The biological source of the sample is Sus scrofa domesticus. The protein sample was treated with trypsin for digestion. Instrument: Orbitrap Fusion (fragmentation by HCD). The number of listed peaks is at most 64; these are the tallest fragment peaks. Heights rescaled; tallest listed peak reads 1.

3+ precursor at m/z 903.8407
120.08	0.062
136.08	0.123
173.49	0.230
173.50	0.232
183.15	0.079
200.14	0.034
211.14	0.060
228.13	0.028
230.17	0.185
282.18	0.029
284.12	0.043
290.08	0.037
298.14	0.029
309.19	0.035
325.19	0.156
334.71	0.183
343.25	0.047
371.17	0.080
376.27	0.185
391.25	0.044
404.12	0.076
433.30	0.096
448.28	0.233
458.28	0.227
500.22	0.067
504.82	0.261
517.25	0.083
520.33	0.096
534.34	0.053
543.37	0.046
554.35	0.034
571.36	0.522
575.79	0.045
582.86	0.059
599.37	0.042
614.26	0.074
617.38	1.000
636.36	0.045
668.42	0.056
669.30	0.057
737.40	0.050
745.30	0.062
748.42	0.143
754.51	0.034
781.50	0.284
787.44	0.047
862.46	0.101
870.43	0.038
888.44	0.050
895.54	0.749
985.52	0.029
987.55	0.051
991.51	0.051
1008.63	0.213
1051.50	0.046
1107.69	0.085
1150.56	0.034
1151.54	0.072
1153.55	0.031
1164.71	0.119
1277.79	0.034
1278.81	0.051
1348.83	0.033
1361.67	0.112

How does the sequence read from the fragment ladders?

The 3+ precursor at m/z 903.8407 corresponds to a neutral mass of 2708.500 Da.

y series, reading in from the C-terminus, initial value water plus a proton (19.018):
y1 376.27: +357.25 = K(+229.16)
y2 433.30: +57.03 = G
y3 520.33: +87.03 = S
y4 617.38: +97.05 = P
y5 748.42: +131.04 = M
y6 862.46: +114.04 = N
y7 991.51: +129.05 = E
y8 1151.54: +160.03 = C(+57.02)
y10 1361.67: +210.13 = a gap, perhaps L/I + P
What remains between the final y ion and the whole peptide (MH+)? 1347.84 = a stretch of undetermined residues

We read the b series from the N-terminus, starting from a proton (1.007):
b1 343.25: +342.24 = L/I with the terminal +229.16
b2 458.28: +115.03 = D
b3 571.36: +113.08 = L/I
b4 668.42: +97.06 = P
b5 781.50: +113.08 = L/I
b6 895.54: +114.04 = N
b7 1008.63: +113.09 = L/I
b8 1107.69: +99.06 = V
b9 1164.71: +57.02 = G
b10 1277.79: +113.08 = L/I
b11 1348.83: +71.04 = A

These singly charged ions give only part of the sequence: [+229.1629]-LDLPLNLVGLA<gap 210.13>C[+57.0215]ENMPSGK[+229.1629]. L = Leu or Ile.

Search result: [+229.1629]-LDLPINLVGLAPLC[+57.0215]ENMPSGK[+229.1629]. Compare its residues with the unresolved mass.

- PL: calculated 210.137, observed 210.13
The whole peptide comes to 2708.501 Da, against 2708.500 measured.

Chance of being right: 99%
Fragment matches:
183.15,int. LP-CO
200.14,int. IN-CO
211.14,int. LP
228.13,int. IN
230.17,whole tag
282.18,int. LAP
290.08,int. C[+57.0215]E
309.19,y4++
325.19,int. PIN
343.25,b1
371.17,int. PLC[+57.0215]
376.27,y1
404.12,int. C[+57.0215]EN
433.30,y2
458.28,b2
500.22,int. PLC[+57.0215]E
520.33,y3
543.37,a3
571.36,b3
599.37,y4-H2O
614.26,int. PLC[+57.0215]EN
617.38,y4
668.42,b4
745.30,int. PLC[+57.0215]ENM
748.42,y5
781.50,b5
862.46,y6
895.54,b6
991.51,y7
1008.63,b7
1107.69,b8
1151.54,y8
1164.71,b9
1277.79,b10
1348.83,b11
1361.67,y10